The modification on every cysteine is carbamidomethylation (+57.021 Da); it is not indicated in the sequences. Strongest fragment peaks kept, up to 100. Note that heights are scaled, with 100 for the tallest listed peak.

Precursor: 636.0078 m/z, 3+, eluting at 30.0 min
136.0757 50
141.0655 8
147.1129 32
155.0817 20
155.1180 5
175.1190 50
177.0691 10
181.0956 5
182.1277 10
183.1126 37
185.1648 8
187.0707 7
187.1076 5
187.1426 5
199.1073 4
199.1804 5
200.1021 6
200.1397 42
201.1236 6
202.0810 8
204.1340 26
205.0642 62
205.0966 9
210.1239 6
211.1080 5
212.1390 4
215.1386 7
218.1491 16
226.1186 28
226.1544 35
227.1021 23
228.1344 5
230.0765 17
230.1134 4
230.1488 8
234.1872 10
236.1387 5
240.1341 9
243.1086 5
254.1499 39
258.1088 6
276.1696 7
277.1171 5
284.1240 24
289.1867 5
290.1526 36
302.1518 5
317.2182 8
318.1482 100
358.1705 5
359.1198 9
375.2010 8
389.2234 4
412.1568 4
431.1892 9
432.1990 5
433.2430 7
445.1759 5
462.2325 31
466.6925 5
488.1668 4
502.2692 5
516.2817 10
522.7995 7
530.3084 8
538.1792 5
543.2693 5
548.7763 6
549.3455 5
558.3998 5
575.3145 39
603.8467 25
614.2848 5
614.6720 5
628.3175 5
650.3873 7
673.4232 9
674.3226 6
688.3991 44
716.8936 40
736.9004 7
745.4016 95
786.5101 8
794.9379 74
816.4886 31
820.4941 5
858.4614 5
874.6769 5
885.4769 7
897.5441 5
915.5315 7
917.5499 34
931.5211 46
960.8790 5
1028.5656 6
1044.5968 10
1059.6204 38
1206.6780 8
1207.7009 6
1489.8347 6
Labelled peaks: 175.1190 (y1); 375.2010 (y3); 462.2325 (y4); 575.3145 (y5); 688.3991 (y6); 816.4886 (y7); 931.5211 (y8); 1059.6204 (y9); 530.3084 (y9 2+); 1206.6780 (y10); 603.8467 (y10 2+); 716.8936 (y12 2+); 745.4016 (y13 2+); 794.9379 (y14 2+); 205.0642 (b2); 318.1482 (b3); 358.1705 (y3-NH3); 141.0655 (b2-CH4SO); 254.1499 (b3-CH4SO); 177.0691 (a2); 290.1526 (a3); 614.6720 (parent-CH4SO 3+); 155.0817 (int GP); 183.1126 (int LS-H2O); 199.1073 (int PE-CO); 201.1236 (int LS); 227.1021 (int PE); 276.1696 (int FK); 277.1171 (int EF); 284.1240 (int GPE); 431.1892 (int GPEF); 502.2692 (int PEFK)
Assignment: M(ox)GIVGPEFKDKLLSAER
ID confidence: 0.99
PTMs: oxidation on M1
Molecular formula: C84H140N22O26S
Calculated monoisotopic mass: 1905.0030 Da
Error: -0.7 ppm
Explained intensity: 59%
Species: Homo sapiens
Measured neutral mass: 1905.002 Da

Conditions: The biological material was derived from Homo sapiens. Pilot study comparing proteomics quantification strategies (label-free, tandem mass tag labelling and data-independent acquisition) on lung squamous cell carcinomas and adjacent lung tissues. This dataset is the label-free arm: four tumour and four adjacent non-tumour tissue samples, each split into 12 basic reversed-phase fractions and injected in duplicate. Recorded for this sample: material: lung tissue; clinical group: lung squamous cell carcinoma tumor; method: label-free LC-MS/MS, Q Exactive, basic reversed-phase fractionation; fraction: bRPLC fraction 04. Peptides were produced with trypsin as the protease. Fragmentation mode: HCD.